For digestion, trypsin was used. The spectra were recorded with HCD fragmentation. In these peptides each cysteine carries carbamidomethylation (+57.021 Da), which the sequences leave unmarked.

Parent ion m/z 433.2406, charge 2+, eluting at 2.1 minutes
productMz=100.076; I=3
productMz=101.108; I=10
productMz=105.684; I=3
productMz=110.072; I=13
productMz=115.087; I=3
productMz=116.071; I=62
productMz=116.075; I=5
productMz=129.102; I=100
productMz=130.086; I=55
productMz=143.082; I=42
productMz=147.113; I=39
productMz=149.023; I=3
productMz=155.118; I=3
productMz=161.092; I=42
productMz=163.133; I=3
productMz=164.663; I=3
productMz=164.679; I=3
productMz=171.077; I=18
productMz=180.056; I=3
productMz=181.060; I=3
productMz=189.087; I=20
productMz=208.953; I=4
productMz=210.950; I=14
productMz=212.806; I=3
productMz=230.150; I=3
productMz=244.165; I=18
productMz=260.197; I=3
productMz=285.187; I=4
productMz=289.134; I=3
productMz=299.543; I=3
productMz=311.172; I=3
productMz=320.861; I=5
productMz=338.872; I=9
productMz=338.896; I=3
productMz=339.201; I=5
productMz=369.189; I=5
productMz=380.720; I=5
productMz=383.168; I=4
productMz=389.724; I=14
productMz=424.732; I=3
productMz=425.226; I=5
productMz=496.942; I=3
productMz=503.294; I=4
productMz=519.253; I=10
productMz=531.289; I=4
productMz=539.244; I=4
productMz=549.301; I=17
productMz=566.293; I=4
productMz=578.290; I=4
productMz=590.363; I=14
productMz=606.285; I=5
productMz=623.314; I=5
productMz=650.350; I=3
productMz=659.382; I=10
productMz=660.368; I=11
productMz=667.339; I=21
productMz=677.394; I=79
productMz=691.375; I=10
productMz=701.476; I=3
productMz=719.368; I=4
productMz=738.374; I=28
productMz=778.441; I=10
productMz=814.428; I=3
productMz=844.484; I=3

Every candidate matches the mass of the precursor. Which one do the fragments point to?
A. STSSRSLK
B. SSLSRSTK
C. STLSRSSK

STSSRSLK, labeled A.

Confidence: 99%
Identified fragments: 129.102 y1-H2O; 677.394 y6; 130.086 y1-NH3; 161.092 a2; 147.113 y1; 189.087 b2; 171.077 b2-H2O; 389.724 y7²⁺; 590.363 y5; 660.368 y6-NH3; 778.441 y7; 691.375 a7; 101.108 Imm-K; 519.253 b5; 659.382 y6-H2O; 606.285 b6; 339.201 y6²⁺; 380.720 y7-H2O²⁺; 578.290 a6; 719.368 b7; 260.197 y2